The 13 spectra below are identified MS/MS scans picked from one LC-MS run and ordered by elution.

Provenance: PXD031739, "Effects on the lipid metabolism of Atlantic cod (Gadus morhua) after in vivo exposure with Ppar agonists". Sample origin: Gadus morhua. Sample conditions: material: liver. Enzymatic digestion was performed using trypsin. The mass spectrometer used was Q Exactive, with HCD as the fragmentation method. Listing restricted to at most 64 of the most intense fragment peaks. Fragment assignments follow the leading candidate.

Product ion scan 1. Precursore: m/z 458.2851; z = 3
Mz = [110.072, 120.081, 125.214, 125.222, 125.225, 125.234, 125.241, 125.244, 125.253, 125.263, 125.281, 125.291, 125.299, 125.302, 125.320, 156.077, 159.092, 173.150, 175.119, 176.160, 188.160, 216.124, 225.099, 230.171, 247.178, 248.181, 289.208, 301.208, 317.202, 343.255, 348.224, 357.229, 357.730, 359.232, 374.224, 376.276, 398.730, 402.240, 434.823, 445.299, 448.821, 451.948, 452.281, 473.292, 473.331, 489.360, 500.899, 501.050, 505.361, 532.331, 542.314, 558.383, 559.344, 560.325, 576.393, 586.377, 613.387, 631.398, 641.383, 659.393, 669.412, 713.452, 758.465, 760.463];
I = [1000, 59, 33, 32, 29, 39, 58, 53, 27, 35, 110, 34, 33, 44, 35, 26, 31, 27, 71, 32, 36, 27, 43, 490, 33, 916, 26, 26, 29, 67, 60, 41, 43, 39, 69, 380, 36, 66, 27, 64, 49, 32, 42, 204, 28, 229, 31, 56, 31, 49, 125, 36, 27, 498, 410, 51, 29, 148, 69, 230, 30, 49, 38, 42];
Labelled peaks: y1 at 376.276, y2 at 489.360, y3 at 576.393, y4 at 713.452, y4^2 at 357.229, b1 at 317.202, b2 at 374.224, b3 at 473.292, b4 at 560.325, b5 at 659.393, b6^2 at 398.730, y3-18 at 558.383, y4-18^2 at 348.224, b4-18 at 542.314, b5-18 at 641.383, a1 at 289.208, a3 at 445.299, a4 at 532.331, a5 at 631.398, p-18^3 at 451.948, int. HS at 225.099, imm H at 110.072, intact tag at 230.171, y4^2 13C at 357.730, p-18^3 13C at 452.281
Putative peptide: (tmt)-SGVSVHSLK(tmt) picked at isotope +1 (confidence 99%)

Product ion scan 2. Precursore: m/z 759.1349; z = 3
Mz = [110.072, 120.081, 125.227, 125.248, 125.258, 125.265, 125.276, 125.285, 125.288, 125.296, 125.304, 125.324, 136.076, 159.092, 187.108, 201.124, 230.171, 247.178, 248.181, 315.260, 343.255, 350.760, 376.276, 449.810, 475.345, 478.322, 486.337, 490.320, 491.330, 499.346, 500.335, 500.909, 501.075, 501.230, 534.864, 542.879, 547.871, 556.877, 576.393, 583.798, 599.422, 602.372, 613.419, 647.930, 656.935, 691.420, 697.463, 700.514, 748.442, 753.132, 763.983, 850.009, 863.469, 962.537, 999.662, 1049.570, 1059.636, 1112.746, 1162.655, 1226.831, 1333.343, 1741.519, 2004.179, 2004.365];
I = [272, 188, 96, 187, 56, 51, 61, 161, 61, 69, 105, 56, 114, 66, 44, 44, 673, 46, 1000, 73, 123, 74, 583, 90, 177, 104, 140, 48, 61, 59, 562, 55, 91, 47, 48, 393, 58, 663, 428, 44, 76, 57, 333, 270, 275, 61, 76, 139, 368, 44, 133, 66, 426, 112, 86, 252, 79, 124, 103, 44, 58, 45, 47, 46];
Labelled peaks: y1 at 376.276, y2 at 475.345, y3 at 576.393, y4 at 691.420, y5 at 748.442, y6 at 863.469, y7 at 962.537, y8 at 1049.570, y9 at 1162.655, b1 at 343.255, b2 at 700.514, b2^2 at 350.760, b4^2 at 449.810, b5 at 999.662, b5^2 at 500.335, b6 at 1112.746, b6^2 at 556.877, b7^2 at 613.419, b8^2 at 656.935, b10^2 at 763.983, b12^2 at 850.009, b5-18^2 at 491.330, b6-18^2 at 547.871, b8-18^2 at 647.930, b9-18^2 at 697.463, a1 at 315.260, p-17^3 at 753.132, int. SV at 187.108, int. IS at 201.124, intact tag at 230.171
Putative peptide: (tmt)-IK(tmt)PTTIISVDGDTVK(tmt) picked at isotope +1 (confidence 99%)

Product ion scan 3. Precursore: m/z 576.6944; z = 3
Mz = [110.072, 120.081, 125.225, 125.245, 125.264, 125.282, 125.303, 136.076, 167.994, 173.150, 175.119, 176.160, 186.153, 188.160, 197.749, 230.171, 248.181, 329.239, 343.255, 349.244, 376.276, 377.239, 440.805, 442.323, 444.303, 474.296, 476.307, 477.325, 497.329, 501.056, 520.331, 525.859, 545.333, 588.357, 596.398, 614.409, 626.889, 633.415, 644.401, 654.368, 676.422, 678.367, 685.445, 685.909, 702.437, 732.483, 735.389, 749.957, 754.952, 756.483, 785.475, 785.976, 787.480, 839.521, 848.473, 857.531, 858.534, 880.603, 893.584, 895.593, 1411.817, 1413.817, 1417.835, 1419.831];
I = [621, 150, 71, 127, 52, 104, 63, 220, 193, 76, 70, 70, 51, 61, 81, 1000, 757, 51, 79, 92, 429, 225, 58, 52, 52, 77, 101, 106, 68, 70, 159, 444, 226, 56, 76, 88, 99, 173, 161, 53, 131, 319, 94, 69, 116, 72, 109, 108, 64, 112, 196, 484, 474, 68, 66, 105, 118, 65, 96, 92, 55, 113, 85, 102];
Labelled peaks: y1 at 376.276, y3 at 520.331, y4 at 633.415, y5 at 732.483, b2 at 444.303, b4 at 614.409, b5 at 685.445, b6 at 756.483, b7 at 857.531, b4-18 at 596.398, b7-18 at 839.521, imm H at 110.072, intact tag at 230.171, b7 13C at 858.534
Putative peptide: (tmt)-TIVAAATHVLGSK(tmt) picked at isotope +2 (confidence 98%)

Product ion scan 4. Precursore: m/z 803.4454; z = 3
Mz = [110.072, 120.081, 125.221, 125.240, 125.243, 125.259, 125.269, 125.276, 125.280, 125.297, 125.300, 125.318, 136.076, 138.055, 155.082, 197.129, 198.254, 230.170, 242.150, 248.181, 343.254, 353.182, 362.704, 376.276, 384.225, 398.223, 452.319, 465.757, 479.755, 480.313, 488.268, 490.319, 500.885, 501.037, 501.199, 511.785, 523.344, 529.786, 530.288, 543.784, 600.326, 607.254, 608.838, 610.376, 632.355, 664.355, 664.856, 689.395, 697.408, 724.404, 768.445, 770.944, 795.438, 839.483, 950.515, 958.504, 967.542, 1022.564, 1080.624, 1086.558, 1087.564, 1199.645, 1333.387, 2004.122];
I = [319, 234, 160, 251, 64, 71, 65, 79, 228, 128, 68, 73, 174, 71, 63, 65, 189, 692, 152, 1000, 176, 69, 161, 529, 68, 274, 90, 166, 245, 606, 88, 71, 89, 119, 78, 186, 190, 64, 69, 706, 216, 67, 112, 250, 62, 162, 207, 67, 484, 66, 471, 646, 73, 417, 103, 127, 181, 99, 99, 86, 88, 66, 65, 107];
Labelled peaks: y1 at 376.276, y2 at 523.344, y3 at 610.376, y4 at 697.408, y5 at 768.445, y6 at 839.483, y7 at 967.542, y8 at 1080.624, b1 at 343.254, b2 at 480.313, b4 at 724.404, b4^2 at 362.704, b5 at 795.438, b5^2 at 398.223, b6 at 958.504, b6^2 at 479.755, b7 at 1086.558, b7^2 at 543.784, b8 at 1199.645, b8^2 at 600.326, b9^2 at 664.355, y7-17 at 950.515, b7-64 at 1022.564, a2 at 452.319, int. QL at 242.150, int. LQAA at 384.225, int. PM(ox)AYQ at 607.254, imm H at 110.072, imm F at 120.081, imm Y at 136.076, intact tag at 230.170, b9^2 13C at 664.856, b7 13C at 1087.564
Putative peptide: (tmt)-IHPM(ox)AYQLQLQAASSFK(tmt) picked at isotope +1 (confidence 98%)

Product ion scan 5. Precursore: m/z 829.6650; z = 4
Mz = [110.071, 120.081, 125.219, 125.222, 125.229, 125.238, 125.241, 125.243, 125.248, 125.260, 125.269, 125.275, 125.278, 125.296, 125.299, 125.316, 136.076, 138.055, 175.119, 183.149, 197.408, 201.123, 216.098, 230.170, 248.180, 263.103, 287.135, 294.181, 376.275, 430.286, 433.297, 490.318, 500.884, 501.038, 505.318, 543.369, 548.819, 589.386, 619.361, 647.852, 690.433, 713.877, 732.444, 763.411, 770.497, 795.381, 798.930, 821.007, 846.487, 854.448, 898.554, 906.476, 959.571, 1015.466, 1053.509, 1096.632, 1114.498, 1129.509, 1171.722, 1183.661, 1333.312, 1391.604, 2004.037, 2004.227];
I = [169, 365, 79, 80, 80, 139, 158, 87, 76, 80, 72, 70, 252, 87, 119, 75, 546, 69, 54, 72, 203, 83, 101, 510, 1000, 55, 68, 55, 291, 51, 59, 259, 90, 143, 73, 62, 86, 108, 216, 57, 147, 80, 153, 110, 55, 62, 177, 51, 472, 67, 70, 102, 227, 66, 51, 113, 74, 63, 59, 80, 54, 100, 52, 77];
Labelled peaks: y1 at 376.275, y2 at 505.318, y3 at 619.361, y4 at 732.444, y5 at 846.487, y6 at 959.571, y7 at 1096.632, y7^2 at 548.819, y8 at 1183.661, y10^2 at 713.877, y11^2 at 763.411, y12^2 at 798.930, y14^2 at 906.476, b7 at 795.381, b9 at 1015.466, b10 at 1129.509, b12 at 1391.604, y9-17^2 at 647.852, y13-17^2 at 854.448, int. LS at 201.123, int. SQ at 216.098, int. FD at 263.103, int. SQA at 287.135, imm H at 110.071, imm F at 120.081, imm Y at 136.076, intact tag at 230.170
Putative peptide: (tmt)-GGYGSGSYGNFDLSQAVDQSHINLNEK(tmt) (confidence 99%)

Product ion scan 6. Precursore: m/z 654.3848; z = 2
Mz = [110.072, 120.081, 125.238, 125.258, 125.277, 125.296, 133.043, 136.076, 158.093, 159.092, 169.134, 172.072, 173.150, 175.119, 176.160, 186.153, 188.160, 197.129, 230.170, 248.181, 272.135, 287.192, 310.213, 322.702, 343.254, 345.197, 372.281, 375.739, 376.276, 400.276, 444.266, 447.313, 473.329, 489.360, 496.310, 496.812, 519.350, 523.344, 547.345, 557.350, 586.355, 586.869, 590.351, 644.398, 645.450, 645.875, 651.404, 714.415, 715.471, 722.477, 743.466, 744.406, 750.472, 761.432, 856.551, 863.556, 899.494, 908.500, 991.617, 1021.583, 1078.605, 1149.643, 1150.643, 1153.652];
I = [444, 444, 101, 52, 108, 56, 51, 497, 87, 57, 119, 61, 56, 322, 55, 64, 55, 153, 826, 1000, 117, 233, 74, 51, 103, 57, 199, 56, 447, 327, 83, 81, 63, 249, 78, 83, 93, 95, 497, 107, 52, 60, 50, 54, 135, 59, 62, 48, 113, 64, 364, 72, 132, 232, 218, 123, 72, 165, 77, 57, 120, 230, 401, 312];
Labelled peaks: y1 at 175.119, y6 at 761.432, y7 at 908.500, y8 at 1021.583, b1 at 287.192, b2 at 400.276, b3 at 547.345, b4 at 644.398, b5 at 743.466, b6 at 856.551, y1-17 at 158.093, y2-17 at 272.135, y6-17 at 744.406, a2 at 372.281, a3 at 519.350, a5 at 715.471, p-17^2 at 645.875, int. PVL at 310.213, imm F at 120.081, imm Y at 136.076, intact tag at 230.170
Putative peptide: (tmt)-GIFPVLYNR (confidence 99%)

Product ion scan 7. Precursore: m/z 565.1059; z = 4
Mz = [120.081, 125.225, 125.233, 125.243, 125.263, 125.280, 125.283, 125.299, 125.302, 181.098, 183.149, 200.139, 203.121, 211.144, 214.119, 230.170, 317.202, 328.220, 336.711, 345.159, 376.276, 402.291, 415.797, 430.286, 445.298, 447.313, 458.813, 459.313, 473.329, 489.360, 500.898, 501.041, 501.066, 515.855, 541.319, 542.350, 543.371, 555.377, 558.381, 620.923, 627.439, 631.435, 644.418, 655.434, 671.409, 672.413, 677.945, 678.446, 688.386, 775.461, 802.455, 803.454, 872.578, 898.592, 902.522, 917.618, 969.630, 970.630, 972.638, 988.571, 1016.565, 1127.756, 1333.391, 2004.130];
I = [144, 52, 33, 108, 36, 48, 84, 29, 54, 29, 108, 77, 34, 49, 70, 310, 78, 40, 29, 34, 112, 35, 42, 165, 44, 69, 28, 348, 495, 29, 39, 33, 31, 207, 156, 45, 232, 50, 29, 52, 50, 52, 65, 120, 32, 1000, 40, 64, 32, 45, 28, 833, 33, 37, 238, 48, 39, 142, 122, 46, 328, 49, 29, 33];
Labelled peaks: y1 at 376.276, y2 at 473.329, y3^2 at 415.797, y4 at 917.618, y4^2 at 459.313, y5^2 at 515.855, y6 at 1127.756, y7^2 at 620.923, y8^2 at 677.945, b1 at 317.202, b2 at 430.286, b3 at 543.371, b4 at 672.413, b5 at 803.454, b6 at 902.522, b7 at 1016.565, y6-18^2 at 555.377, a2 at 402.291, a4 at 644.418, a5 at 775.461, a7 at 988.571, int. IP-28 at 183.149, int. IP at 211.144, int. VN at 214.119, int. MVN at 345.159, int. SK(tmt) at 445.298, int. SK(tmt)P at 542.350, int. LSK(tmt) at 558.381, int. PLSK(tmt) at 655.434, intact tag at 230.170, y8^2 13C at 678.446
Putative peptide: (tmt)-SILEMVNIPLSK(tmt)PK(tmt) picked at isotope +1 (confidence 99%)

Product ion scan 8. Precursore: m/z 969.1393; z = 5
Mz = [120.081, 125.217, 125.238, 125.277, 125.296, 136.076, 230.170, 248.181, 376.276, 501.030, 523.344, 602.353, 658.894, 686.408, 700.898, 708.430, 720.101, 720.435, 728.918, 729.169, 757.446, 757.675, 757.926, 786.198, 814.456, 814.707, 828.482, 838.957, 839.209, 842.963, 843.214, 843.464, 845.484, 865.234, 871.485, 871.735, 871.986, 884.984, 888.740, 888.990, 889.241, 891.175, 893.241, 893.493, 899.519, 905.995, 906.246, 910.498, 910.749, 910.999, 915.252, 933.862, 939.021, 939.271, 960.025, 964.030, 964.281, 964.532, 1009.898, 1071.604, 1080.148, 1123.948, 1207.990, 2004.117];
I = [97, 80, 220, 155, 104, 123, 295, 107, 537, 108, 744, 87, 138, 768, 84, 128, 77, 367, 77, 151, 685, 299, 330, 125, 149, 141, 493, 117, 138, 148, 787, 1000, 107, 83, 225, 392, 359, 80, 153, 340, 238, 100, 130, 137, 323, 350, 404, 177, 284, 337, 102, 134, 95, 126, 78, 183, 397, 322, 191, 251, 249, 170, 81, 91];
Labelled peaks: y1 at 376.276, y2 at 523.344, y3 at 686.408, y4 at 757.446, y5 at 828.482, y6 at 899.519, y8 at 1071.604, b7^2 at 602.353, b8^2 at 658.894, b9^2 at 708.430, b14^2 at 1080.148, b14^3 at 720.435, b17^3 at 845.484, b18^3 at 891.175, b19^3 at 933.862, b21^3 at 1009.898, b24^3 at 1123.948, imm F at 120.081, imm Y at 136.076, intact tag at 230.170
Putative peptide: (tmt)-GK(tmt)ETVETLVSEGLK(tmt)PMFHQLDINDLSSITAAAAYFK(tmt) picked at isotope +1 (confidence 85%)

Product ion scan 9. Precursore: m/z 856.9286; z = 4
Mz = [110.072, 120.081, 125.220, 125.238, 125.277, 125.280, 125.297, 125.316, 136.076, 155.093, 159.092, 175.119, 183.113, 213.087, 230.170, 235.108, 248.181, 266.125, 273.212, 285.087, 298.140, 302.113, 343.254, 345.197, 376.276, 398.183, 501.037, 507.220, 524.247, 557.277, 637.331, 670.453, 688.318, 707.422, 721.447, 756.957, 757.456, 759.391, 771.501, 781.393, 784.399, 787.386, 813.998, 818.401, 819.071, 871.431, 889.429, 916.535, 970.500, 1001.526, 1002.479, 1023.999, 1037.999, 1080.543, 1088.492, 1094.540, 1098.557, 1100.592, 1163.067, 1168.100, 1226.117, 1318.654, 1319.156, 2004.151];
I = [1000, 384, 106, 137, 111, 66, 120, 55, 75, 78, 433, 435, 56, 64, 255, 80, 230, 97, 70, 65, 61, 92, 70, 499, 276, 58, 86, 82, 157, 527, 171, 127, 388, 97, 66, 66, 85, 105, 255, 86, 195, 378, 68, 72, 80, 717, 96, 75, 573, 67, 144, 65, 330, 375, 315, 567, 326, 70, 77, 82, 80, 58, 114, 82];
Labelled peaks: y1 at 175.119, y4 at 524.247, y5 at 637.331, y6 at 784.399, y7 at 871.431, y8 at 970.500, y9 at 1098.557, y17^2 at 1001.526, y19^2 at 1168.100, y21^2 at 1318.654, b1 at 345.197, b3 at 557.277, b4 at 688.318, b5 at 787.386, b7 at 1088.492, b12^2 at 889.429, b14^2 at 1002.479, b15^2 at 1037.999, b16^2 at 1094.540, b17^2 at 1163.067, b18^3 at 818.401, y4-17 at 507.220, y9-18 at 1080.543, a5 at 759.391, int. PD at 213.087, int. SF at 235.108, int. HQ at 266.125, int. PEA at 298.140, int. WD at 302.113, imm H at 110.072, imm F at 120.081, imm W at 159.092, intact tag at 230.170, y21^2 13C at 1319.156
Putative peptide: (tmt)-DPDMVWDFWSLRPEALHQVSFLFSDR picked at isotope +2 (confidence 99%)

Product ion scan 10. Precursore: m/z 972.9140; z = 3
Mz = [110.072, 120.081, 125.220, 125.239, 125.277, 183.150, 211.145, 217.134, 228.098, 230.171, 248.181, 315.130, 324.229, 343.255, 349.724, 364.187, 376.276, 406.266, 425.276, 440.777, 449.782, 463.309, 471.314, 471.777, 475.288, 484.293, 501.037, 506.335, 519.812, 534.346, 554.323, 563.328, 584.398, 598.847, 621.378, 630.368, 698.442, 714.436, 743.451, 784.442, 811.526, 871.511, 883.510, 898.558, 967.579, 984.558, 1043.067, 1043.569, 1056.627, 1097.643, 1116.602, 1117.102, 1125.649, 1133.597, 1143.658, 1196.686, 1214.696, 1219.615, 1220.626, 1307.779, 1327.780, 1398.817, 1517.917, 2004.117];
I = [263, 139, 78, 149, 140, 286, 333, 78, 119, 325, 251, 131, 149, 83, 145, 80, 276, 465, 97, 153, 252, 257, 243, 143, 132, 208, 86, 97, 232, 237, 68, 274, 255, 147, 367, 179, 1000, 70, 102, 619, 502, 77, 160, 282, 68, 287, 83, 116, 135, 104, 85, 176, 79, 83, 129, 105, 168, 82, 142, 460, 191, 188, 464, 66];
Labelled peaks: y1 at 376.276, y2 at 463.309, y3 at 534.346, y4 at 621.378, y5 at 784.442, y6 at 883.510, y7 at 984.558, y8 at 1097.643, y10 at 1307.779, y12 at 1517.917, b3 at 471.314, b4 at 584.398, b5 at 698.442, b6 at 811.526, b7 at 898.558, b9 at 1056.627, b10 at 1143.658, b11 at 1214.696, b12 at 1327.780, b13 at 1398.817, b8-18 at 967.579, b10-18 at 1125.649, b11-18 at 1196.686, int. PI-28 at 183.150, int. PI at 211.145, int. IPL at 324.229, int. TVY at 364.187, int. PLLT at 425.276, intact tag at 230.171
Putative peptide: (tmt)-GAILNISSASALAPIPLLTVYSASK(tmt) picked at isotope +1 (confidence 99%)

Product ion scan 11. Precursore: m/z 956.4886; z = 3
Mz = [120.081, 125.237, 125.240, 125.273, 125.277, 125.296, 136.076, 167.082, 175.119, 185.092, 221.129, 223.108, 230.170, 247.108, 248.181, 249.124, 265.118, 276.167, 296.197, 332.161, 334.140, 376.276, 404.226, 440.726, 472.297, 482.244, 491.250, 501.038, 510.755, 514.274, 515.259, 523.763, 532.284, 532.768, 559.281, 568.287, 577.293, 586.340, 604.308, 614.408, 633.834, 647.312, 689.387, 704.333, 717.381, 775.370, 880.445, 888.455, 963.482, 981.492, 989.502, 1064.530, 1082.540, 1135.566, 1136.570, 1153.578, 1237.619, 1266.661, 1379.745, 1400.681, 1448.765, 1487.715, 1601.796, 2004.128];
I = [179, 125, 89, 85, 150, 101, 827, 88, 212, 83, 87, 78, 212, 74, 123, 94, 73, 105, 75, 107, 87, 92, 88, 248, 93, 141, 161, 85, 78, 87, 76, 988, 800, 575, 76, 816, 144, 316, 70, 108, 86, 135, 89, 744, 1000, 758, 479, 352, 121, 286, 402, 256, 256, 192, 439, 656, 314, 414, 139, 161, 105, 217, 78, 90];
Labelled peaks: y1 at 175.119, y2 at 276.167, y3 at 404.226, y4 at 532.284, y5 at 647.312, y6 at 704.333, y7 at 775.370, y8 at 888.455, y9 at 989.502, y10 at 1136.570, y11 at 1237.619, y12 at 1400.681, y13 at 1487.715, b2 at 472.297, b3 at 586.340, b4 at 717.381, b5 at 880.445, b6 at 981.492, b7 at 1082.540, b8 at 1153.578, b9 at 1266.661, b10 at 1379.745, y4-18 at 514.274, y4-17 at 515.259, b6-18 at 963.482, b7-18 at 1064.530, b8-18 at 1135.566, b11-18 at 1448.765, a4 at 689.387, int. TF-28 at 221.129, int. YT-18 at 247.108, int. TF at 249.124, int. YT at 265.118, imm F at 120.081, imm Y at 136.076, intact tag at 230.170
Putative peptide: (tmt)-LENMYTTALLSYTFTLAGDQQTR picked at isotope +1 (confidence 99%)

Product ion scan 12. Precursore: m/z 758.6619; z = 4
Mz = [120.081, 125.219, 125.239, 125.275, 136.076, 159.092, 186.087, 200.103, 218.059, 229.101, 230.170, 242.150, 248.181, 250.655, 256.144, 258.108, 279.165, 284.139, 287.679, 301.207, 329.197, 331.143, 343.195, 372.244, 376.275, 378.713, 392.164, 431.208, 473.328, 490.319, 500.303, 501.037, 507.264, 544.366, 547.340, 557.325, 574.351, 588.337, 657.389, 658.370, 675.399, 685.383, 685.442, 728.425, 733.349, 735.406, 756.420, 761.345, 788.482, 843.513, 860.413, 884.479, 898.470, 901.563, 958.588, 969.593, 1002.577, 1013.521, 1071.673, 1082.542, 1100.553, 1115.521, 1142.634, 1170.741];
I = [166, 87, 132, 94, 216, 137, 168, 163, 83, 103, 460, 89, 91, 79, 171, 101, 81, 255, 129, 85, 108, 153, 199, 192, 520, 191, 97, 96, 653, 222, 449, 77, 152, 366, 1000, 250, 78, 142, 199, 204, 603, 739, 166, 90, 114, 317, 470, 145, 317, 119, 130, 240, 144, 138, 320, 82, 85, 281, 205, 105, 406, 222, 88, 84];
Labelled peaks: y1 at 376.275, y2 at 490.319, y3 at 547.340, y4 at 675.399, y5 at 788.482, y6 at 901.563, y7 at 958.588, y8 at 1071.673, y9 at 1170.741, b1 at 301.207, b2 at 372.244, b3 at 500.303, b4 at 557.325, b5 at 685.383, b6 at 756.420, b7 at 884.479, b8 at 1013.521, b9 at 1100.553, y4-18 at 657.389, y4-17 at 658.370, b9-18 at 1082.542, a6 at 728.425, int. QG at 186.087, int. AQ at 200.103, int. C(cam)G at 218.059, int. LQ at 242.150, int. PW-28 at 256.144, int. QE at 258.108, int. PW at 284.139, int. C(cam)GL at 331.143, int. PWF at 431.208, int. PWFC(cam)GL at 761.345, imm F at 120.081, imm W at 159.092, intact tag at 230.170
Putative peptide: (tmt)-AAQGQAQESPWFC(cam)GLVLGLLQGNK(tmt) picked at isotope +1 (confidence 99%)

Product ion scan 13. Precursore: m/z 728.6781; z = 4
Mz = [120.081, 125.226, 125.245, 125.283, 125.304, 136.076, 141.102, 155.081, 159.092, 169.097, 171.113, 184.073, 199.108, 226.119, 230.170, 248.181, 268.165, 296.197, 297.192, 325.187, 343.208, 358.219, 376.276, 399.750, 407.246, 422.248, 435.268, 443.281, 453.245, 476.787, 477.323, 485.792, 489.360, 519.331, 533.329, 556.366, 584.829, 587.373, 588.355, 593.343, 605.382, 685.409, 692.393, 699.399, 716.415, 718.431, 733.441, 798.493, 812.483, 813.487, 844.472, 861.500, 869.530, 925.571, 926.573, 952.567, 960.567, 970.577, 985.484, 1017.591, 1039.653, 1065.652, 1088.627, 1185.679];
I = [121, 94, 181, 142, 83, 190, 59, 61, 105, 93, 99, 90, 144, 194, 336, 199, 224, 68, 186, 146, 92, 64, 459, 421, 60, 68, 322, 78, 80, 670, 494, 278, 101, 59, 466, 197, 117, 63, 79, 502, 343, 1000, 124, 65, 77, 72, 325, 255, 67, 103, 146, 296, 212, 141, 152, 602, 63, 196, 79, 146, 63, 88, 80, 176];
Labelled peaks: y1 at 376.276, y2 at 477.323, y3 at 605.382, y4 at 733.441, y5 at 861.500, y6 at 960.567, y7 at 1017.591, y8 at 1088.627, y9 at 1185.679, y9^2 at 593.343, y11^2 at 692.393, b3 at 443.281, b4 at 556.366, b5 at 685.409, b6 at 798.493, b7 at 869.530, b8 at 970.577, y3-18 at 587.373, y3-17 at 588.355, y4-17 at 716.415, y4-18^2 at 358.219, y5-17 at 844.472, y5-18^2 at 422.248, y9-17^2 at 584.829, b8-18 at 952.567, b9-18 at 1065.652, int. PA-28 at 141.102, int. PA at 169.097, int. PT-28 at 171.113, int. PT at 199.108, int. PAG at 226.119, int. PAGV at 325.187, int. PAGVQ at 453.245, intact tag at 230.170
Putative peptide: (tmt)-AAALELATLLLSMPTPAGVQQQTK(tmt) picked at isotope +1 (confidence 99%)